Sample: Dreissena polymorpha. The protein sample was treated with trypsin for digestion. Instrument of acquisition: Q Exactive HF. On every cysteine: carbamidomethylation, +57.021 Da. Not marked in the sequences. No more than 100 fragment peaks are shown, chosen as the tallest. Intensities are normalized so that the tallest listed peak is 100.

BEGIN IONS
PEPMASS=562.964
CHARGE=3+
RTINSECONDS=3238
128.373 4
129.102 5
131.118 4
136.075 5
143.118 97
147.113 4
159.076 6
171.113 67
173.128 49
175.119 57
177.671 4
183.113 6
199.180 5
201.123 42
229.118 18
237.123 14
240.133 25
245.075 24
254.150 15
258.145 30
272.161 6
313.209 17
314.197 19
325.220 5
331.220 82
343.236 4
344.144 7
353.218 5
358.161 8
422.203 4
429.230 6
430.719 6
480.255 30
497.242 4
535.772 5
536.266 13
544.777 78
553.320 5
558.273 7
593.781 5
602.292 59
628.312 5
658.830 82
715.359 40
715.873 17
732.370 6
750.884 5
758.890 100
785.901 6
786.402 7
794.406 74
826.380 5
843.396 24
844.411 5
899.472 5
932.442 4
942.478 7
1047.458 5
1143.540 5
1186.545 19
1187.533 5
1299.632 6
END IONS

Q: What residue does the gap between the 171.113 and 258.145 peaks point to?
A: gap=87.032; residue=serine (S); residue mass=87.032

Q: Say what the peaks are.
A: 175.119 y1 +R, 331.220 y2 +R, 732.370 y6, 430.719 y7^2 +Q, 480.255 y8^2 +V, 544.777 y9^2 +E, 602.292 y10^2 +D, 658.830 y11^2 +L, 758.890 y13^2 +SL, 794.406 y14^2 +A, 171.113 b2 +VA, 258.145 b3 +S, 313.209 y2-H2O, 314.197 y2-NH3, 628.312 y5-NH3, 843.396 y7-NH3, 422.203 y7-NH3^2, 942.478 y8-NH3, 535.772 y9-H2O^2, 536.266 y9-NH3^2, 1186.545 y10-NH3, 593.781 y10-NH3^2, 1299.632 y11-NH3, 785.901 y14-NH3^2, 240.133 b3-H2O, 353.218 b4-H2O, 143.118 a2, 159.076 internal-AS, 173.128 internal-SL-CO, 183.113 internal-SL-H2O, 201.123 internal-SL, 229.118 internal-LD, 245.075 internal-DE, 254.150 internal-ASL-H2O, 272.161 internal-ASL, 344.144 internal-DEV, 358.161 internal-LDE, 429.230 internal-SLLD, 786.402 y14-NH3^2 13C

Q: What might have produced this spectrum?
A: VASLLDEVQSAQDRR, probability 0.99

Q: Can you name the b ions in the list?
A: b2 and b3.

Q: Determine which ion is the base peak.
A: The m/z 758.890 peak is y13^2, meaning the last 13 residues (SLLDEVQSAQDRR), charge 2+.

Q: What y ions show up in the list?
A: y1, y2, y6, y7, y8, y9, y10, y11, y13 and y14.

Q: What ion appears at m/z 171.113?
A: Ion: b2. m/z: 171.113. Corresponds to the first 2 residues (VA), charge 1+.